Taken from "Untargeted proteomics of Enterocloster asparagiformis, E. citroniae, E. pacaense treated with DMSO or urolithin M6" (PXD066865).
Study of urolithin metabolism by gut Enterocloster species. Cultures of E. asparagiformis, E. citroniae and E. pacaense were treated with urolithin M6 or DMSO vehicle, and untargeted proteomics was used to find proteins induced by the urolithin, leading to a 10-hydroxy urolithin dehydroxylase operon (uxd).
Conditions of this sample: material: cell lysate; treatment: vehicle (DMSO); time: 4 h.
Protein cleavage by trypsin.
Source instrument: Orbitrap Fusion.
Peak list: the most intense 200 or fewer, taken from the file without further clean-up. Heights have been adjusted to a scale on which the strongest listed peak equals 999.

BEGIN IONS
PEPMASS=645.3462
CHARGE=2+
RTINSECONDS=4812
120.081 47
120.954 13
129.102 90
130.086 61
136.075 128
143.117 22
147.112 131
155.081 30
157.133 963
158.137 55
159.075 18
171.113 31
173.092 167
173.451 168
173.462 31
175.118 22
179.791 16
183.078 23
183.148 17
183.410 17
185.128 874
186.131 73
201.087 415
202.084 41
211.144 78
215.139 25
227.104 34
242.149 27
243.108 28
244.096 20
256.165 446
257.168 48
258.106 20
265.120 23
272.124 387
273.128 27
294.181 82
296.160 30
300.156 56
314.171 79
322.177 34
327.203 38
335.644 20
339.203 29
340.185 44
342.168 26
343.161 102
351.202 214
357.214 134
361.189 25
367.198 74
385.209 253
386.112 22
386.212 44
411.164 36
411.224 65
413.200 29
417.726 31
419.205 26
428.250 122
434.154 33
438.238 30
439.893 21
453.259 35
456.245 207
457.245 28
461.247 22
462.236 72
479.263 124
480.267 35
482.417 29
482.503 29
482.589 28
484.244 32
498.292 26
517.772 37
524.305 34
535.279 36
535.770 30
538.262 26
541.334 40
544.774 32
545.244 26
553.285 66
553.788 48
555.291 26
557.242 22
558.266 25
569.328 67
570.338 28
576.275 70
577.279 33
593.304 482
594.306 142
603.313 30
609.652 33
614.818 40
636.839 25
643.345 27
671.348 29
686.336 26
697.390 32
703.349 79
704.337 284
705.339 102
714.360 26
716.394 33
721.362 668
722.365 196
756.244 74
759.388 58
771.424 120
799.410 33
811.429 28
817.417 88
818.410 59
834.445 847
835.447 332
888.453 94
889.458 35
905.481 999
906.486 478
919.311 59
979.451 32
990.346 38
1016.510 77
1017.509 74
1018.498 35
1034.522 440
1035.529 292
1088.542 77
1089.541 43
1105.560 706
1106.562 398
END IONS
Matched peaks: 147.112 y1 +K; 294.181 y2 +F; 351.202 y3 +G; 479.263 y4 +Q; 593.304 y5 +N; 721.362 y6 +Q; 361.189 y6(2+); 834.445 y7 +L; 417.726 y7(2+); 905.481 y8 +A; 1034.522 y9 +E; 1105.560 y10 +A; 553.285 y10(2+); 185.128 b2 +AL; 256.165 b3 +A; 385.209 b4 +E; 456.245 b5 +A; 569.328 b6 +L; 697.390 b7 +Q; 811.429 b8 +N; 129.102 y1-H2O; 130.086 y1-NH3; 461.247 y4-H2O; 462.236 y4-NH3; 576.275 y5-NH3; 704.337 y6-NH3; 817.417 y7-NH3; 888.453 y8-NH3; 1016.510 y9-H2O; 1088.542 y10-NH3; 544.774 y10-NH3(2+); 367.198 b4-H2O; 438.238 b5-H2O; 157.133 a2; 357.214 a4; 428.250 a5; 541.334 a6; 173.092 internal AE-CO; 183.078 internal AE-H2O; 201.087 internal AE; 242.149 internal LQ; 243.108 internal QN; 272.124 internal AEA; 296.160 internal LAE-H2O; 314.171 internal LAE; 120.081 F immonium; 158.137 a2 iso1; 186.131 b2 iso1; 257.168 b3 iso1; 273.128 internal AEA iso1; 386.212 b4 iso1; 457.245 b5 iso1; 480.267 y4 iso1; 553.788 y10(2+) iso1; 577.279 y5-NH3 iso1; 594.306 y5 iso1; 705.339 y6-NH3 iso1; 722.365 y6 iso1; 835.447 y7 iso1; 889.458 y8-NH3 iso1; 906.486 y8 iso1; 1017.509 y9-H2O iso1; 1035.529 y9 iso1; 1089.541 y10-NH3 iso1; 1106.562 y10 iso1
Proposed peptide: ALAEALQNQGFK, probability 99%
Modifications: none; Elemental formula: C57H92N16O18; Calculated monoisotopic mass: 1288.6776 Da; Precursor error: +0.2 ppm; Explained intensity: 83%; Cleavages seen: 10 of 11; Precursor neutral mass: 1288.678 Da